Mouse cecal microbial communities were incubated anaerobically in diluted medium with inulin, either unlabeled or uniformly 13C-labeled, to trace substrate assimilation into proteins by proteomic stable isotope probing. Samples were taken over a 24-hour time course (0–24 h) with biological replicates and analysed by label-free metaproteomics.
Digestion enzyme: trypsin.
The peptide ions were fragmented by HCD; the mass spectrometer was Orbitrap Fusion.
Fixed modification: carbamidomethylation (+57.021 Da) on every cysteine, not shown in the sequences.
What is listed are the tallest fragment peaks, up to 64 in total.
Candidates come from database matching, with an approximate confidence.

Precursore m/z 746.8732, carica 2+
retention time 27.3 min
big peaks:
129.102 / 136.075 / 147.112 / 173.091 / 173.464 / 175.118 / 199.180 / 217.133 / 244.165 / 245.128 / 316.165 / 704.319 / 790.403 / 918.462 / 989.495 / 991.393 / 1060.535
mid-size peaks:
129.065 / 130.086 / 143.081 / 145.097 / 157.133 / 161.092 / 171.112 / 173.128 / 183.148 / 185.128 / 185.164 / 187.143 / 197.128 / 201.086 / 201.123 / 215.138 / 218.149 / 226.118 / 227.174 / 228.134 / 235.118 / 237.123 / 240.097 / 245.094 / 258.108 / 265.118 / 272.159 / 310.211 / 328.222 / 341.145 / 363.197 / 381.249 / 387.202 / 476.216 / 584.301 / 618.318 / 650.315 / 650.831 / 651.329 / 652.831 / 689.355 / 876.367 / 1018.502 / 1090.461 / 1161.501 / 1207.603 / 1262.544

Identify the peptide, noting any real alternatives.
STPFAAQTAAETAAR, probability 0.99

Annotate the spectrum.
161.092: a2 | 175.118: y1 | 618.318: y6 | 652.831: y13^2 | 689.355: y7 | 790.403: y8 | 918.462: y9 | 989.495: y10 | 1060.535: y11 | 1207.603: y12

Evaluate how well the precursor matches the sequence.
The m/z should be 746.8732 in theory, so the error is +0.1 ppm.

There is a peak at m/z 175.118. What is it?
m/z 175.118 is y1: the last residue (R), charge 1+.

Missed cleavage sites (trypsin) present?
None present.

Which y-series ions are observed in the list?
y1, y6, y7, y8, y9, y10, y11, y12 and y13.